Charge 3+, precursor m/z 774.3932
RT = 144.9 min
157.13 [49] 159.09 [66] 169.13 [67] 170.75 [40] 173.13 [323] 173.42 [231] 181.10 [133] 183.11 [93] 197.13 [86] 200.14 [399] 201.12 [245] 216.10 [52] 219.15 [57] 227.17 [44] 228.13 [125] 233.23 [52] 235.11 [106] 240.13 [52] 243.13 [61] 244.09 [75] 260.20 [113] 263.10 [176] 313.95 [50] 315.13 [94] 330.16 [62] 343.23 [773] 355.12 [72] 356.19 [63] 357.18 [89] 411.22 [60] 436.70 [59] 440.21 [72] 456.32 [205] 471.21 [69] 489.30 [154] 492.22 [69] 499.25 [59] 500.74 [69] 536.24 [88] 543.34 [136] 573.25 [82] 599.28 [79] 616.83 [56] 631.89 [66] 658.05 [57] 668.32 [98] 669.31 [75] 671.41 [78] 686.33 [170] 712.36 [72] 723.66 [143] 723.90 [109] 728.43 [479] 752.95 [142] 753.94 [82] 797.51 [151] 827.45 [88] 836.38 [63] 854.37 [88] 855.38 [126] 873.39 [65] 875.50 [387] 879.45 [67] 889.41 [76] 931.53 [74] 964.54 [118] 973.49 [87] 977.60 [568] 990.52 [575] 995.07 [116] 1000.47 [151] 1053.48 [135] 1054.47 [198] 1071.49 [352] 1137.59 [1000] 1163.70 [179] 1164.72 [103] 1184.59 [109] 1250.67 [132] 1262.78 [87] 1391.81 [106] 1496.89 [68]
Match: SLEENLGEQAIFDFGQSLPVK
Conf.: 99%
Also possible: n/a
Molecular formula: C104H161N25O35; Calculated mass: 2320.1587 Da; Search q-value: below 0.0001; Species: [Clostridium] asparagiforme; Neutral mass: 2320.158 Da; Order not fixed by the main ion series: S1-L2, E4-N5, G7-Q9, P19-K21
Identified fragments: [(343.23, "y3"), (456.32, "y4"), (543.34, "y5"), (671.41, "y6"), (728.43, "y7"), (875.50, "y8"), (990.52, "y9"), (1137.59, "y10"), (1250.67, "y11"), (201.12, "b2"), (330.16, "b3"), (573.25, "b5"), (686.33, "b6"), (1000.47, "b9"), (1071.49, "b10"), (973.49, "y9-NH3"), (183.11, "b2-H2O"), (668.32, "b6-H2O"), (669.31, "b6-NH3"), (855.38, "b8-NH3"), (1053.48, "b10-H2O"), (1054.47, "b10-NH3"), (173.13, "a2"), (169.13, "int PV-CO"), (197.13, "int PV"), (200.14, "int NL-CO"), (216.10, "int QS"), (228.13, "int NL"), (235.11, "int FD-CO"), (243.13, "int LE"), (244.09, "int EN"), (263.10, "int FD"), (315.13, "int GEQ"), (357.18, "int ENL")]

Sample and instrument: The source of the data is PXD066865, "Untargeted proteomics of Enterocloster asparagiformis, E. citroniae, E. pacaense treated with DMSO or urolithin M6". Proteolysis: trypsin. The measurements were made on Orbitrap Fusion.